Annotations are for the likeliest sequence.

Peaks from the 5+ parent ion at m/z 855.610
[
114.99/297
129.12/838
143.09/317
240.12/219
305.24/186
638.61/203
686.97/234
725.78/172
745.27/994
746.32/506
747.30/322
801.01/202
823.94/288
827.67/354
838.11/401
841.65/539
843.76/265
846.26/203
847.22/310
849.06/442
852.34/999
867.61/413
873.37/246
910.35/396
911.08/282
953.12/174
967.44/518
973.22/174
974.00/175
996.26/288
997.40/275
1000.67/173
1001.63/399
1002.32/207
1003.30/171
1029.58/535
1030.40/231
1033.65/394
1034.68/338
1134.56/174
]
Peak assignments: y_3 at 305.24, y_7 at 745.27, y_8 at 873.37, y_9 at 1002.32, y_12²⁺ at 638.61, y_19²⁺ at 1029.58, y_19³⁺ at 686.97, y_23³⁺ at 843.76, y_24³⁺ at 867.61, y_26³⁺ at 953.12, y_27³⁺ at 996.26, b_2 at 143.09, b_15²⁺ at 838.11, b_26³⁺ at 967.44, b_27³⁺ at 1000.67, b_31³⁺ at 1134.56, y_1-H2O at 129.12, a_2 at 114.99, parent-H2O⁵⁺ at 852.34, y_7+i at 746.32
Possible sequences:
1. AAENNEDTRTADEKEAVEDKPNQTQDVTTAEKPTLESAK 0.90
Theoretical neutral mass: 4273.0106 Da; Share of listed intensity explained: 58%; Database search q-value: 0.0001; Protein's organism: Drosophila melanogaster; Observed mass: 4273.014 Da; Residues the ladder does not order: E3-D12, K14-E15, V17-K20, P21-D26, T28-A30, P33-E36, S37-K39

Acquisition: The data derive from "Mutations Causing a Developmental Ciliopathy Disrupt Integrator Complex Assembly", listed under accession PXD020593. The study covers Drosophila melanogaster and Homo sapiens. Sample conditions: strain: S2. Protease used: trypsin. The experiment used Orbitrap Fusion as its mass spectrometer. MS2 resolution: low (0.5 m/z tolerance).